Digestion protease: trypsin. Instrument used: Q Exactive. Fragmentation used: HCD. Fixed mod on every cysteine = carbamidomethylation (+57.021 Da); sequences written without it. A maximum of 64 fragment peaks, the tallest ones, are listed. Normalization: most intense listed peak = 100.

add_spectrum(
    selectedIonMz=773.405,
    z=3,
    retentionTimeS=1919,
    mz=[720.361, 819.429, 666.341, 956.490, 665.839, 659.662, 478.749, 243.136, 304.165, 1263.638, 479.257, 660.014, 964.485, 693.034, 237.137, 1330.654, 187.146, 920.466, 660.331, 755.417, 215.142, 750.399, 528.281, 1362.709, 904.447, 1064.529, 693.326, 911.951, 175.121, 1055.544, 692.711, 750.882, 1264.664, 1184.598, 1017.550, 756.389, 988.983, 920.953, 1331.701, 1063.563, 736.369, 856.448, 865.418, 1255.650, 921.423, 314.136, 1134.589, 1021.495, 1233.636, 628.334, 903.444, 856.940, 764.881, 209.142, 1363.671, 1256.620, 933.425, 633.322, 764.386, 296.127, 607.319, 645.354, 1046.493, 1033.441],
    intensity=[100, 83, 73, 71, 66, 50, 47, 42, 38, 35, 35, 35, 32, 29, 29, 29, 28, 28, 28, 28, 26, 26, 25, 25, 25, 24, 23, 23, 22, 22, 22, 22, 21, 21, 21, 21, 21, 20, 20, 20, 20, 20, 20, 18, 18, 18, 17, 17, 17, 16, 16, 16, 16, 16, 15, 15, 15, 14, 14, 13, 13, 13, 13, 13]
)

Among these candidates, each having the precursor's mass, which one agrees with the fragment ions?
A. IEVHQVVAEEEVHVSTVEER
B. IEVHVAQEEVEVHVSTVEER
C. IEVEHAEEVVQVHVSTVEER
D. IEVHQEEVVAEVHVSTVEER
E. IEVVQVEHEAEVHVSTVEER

D, peptide IEVHQEEVVAEVHVSTVEER.

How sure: 0.99
Matched peaks:
175.12  y1 +R
304.17  y2 +E
633.32  y5 +TVE
720.36  y6 +S
819.43  y7 +V
956.49  y8 +H
478.75  y8++
1055.54  y9 +V
528.28  y9++
1184.60  y10 +E
1255.65  y11 +A
628.33  y11++
856.45  y15++
920.47  y16++ +Q
988.98  y17++ +H
243.14  b2 +IE
479.26  b4 +VH
607.32  b5 +Q
736.37  b6 +E
865.42  b7 +E
964.49  b8 +V
1063.56  b9 +V
1134.59  b10 +A
1263.64  b11 +E
1362.71  b12 +V
750.40  b13++ +H
911.95  y16-NH3++
215.14  a2
209.14  internal-VH-CO
237.14  internal-VH